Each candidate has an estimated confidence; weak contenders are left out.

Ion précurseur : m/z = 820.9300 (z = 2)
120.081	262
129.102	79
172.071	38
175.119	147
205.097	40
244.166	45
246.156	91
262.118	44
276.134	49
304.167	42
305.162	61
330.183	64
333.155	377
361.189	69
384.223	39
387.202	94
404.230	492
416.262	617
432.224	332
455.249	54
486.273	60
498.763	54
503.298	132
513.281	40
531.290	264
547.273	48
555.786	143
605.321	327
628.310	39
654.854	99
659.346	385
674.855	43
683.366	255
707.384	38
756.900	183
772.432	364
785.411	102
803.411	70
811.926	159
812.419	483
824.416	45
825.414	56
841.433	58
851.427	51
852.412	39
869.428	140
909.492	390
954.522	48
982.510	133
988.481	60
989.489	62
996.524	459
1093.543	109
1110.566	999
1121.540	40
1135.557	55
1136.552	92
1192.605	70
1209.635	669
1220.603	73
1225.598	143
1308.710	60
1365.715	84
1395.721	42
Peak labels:
* 175.12 = y1 +R
* 246.16 = y2 +A
* 416.26 = y4 +GI
* 659.35 = y6 +QD
* 772.43 = y7 +I
* 909.49 = y8 +H
* 455.25 = y8 2+
* 996.52 = y9 +S
* 498.76 = y9 2+
* 1209.64 = y11 +VN
* 605.32 = y11 2+
* 1308.71 = y12 +V
* 654.85 = y12 2+
* 1365.72 = y13 +G
* 683.37 = y13 2+
* 756.90 = y14 2+ +F
* 785.41 = y15 2+ +G
* 276.13 = b3 +AGF
* 333.16 = b4 +G
* 432.22 = b5 +V
* 531.29 = b6 +V
* 869.43 = b9 +NSH
* 982.51 = b10 +I
* 1110.57 = b11 +Q
* 555.79 = b11 2+
* 1225.60 = b12 +D
* 1192.61 = y11-NH3
* 674.86 = y13-NH3 2+
* 513.28 = b6-H2O
* 628.31 = b7-NH3
* 1093.54 = b11-NH3
* 547.27 = b11-NH3 2+
* 305.16 = a4
* 404.23 = a5
* 503.30 = a6
* 841.43 = a9
* 954.52 = a10
* 811.93 = prec-H2O 2+
* 812.42 = prec-NH3 2+
* 205.10 = int. GF
* 262.12 = int. GFG
* 304.17 = int. FGV
* 361.19 = int. GFGV
* 120.08 = imm F
Putative IDs: {"AGFGVVNSHIQDGIAR": "99%"}
Mods: none; Molecular formula: C71H113N23O22; Calculated mass: 1639.8431 Da; Precursor error: +1.5 ppm; Explained intensity: 89%; Backbone bonds with an ion: 14 of 15; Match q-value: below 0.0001; Protein match: Amidohydrolase (Celly_0272, F0RH69); Position in protein: 149-164; Organism: Cellulophaga lytica

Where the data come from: Organisms in this study: Cellulophaga lytica and Pseudosulfitobacter pseudonitzschiae. The sample: material: cells from agar colonies; medium: RMAR agar (1.2% agar). The proteins underwent trypsin digestion. MS2 spectra: HCD, acquired on Orbitrap Exploris 480.